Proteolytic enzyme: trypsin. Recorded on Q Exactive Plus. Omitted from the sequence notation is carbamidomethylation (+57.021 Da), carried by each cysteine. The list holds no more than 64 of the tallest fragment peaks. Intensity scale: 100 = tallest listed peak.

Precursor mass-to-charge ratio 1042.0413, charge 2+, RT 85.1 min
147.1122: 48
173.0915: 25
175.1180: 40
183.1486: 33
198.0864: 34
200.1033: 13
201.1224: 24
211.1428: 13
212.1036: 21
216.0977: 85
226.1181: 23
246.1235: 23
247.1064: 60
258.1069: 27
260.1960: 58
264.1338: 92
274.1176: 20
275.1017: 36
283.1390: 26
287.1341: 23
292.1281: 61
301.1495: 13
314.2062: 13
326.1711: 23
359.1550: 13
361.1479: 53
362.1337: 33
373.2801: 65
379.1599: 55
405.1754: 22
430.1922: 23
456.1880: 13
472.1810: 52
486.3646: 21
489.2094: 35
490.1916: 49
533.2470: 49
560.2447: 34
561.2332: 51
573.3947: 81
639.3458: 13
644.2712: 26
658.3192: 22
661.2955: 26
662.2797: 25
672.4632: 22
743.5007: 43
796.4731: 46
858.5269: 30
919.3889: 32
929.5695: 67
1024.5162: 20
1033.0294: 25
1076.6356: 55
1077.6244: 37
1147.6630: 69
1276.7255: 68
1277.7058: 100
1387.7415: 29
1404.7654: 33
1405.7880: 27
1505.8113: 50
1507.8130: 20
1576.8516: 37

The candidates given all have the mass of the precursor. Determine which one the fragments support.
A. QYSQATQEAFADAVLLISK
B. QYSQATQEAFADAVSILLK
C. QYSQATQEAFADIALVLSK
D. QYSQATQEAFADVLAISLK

Selected: B, QYSQATQEAFADAVSILLK. Count the b and y ions that match: 14 for A, 16 for B, 12 for C and 13 for D.

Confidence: 99%
Peak annotations: y1 = 147.1122, int(AT) = 173.0915, int(SQ-H2O) = 198.0864, int(QA) = 200.1033, int(SI) = 201.1224, int(SQ) = 216.0977, int(QE) = 258.1069, y2 = 260.1960, a2 = 264.1338, b2-H2O = 274.1176, b2-NH3 = 275.1017, int(QAT-H2O) = 283.1390, int(SQA) = 287.1341, b2 = 292.1281, int(QAT) = 301.1495, int(SIL) = 314.2062, int(TQE) = 359.1550, b3-H2O = 361.1479, b3-NH3 = 362.1337, y3 = 373.2801, b3 = 379.1599, int(AFAD) = 405.1754, int(ATQE) = 430.1922, y4 = 486.3646, b4-H2O = 489.2094, b4-NH3 = 490.1916, b5-H2O = 560.2447, b5-NH3 = 561.2332, y5 = 573.3947, b6-H2O = 661.2955, b6-NH3 = 662.2797, y6 = 672.4632, y7 = 743.5007, y8 = 858.5269, y9 = 929.5695, prec-H2O^2 = 1033.0294, y10 = 1076.6356, y11 = 1147.6630, y13-NH3 = 1387.7415, y13 = 1404.7654, y14 = 1505.8113, y15 = 1576.8516